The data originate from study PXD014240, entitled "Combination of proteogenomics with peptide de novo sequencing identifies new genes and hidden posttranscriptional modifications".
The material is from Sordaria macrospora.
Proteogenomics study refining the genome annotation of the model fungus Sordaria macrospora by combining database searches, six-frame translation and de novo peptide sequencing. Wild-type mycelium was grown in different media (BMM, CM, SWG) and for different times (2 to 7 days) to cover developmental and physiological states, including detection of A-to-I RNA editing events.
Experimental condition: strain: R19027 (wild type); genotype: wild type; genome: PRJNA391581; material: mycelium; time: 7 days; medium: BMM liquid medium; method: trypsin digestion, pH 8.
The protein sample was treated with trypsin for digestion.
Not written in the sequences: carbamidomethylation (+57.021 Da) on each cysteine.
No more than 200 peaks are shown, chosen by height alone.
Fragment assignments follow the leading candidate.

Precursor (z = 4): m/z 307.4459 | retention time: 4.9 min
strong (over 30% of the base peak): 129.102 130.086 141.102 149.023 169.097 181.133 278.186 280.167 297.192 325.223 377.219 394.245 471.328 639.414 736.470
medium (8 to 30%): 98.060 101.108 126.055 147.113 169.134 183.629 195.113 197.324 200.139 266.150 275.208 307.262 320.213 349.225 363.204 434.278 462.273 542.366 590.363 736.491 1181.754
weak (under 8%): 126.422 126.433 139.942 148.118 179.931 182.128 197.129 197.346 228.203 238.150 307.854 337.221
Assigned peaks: 147.113 y1 +K, 275.208 y2 +K, 471.328 y4 +PV, 542.366 y5 +A, 639.414 y6 +P, 320.213 y6(2+), 736.470 y7 +P, 200.139 b2 +KA, 297.192 b3 +P, 394.245 b4 +P, 129.102 y1-H2O, 130.086 y1-NH3, 182.128 b2-H2O, 280.167 b3-NH3, 377.219 b4-NH3, 101.108 a1, 141.102 int(AP-CO), 169.097 int(AP), 169.134 int(PV-CO), 195.113 int(PP), 197.129 int(PV), 266.150 int(APP), 325.223 int(PVK), 363.204 int(APPP), 462.273 int(PPAPV), 590.363 int(PPAPVK)
Call: KAPPPPPAPVKK
How sure: 0.99
Elemental formula: C59H99N15O13
Theoretical neutral mass: 1225.7547 Da
Error: -0.1 ppm
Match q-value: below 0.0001
From protein: thioredoxin-dependent peroxiredoxin (SMACR_05546, A0A8S8ZXN1)
Residues: 9-20
Residues the ladder does not order: K1-A2, P9-V10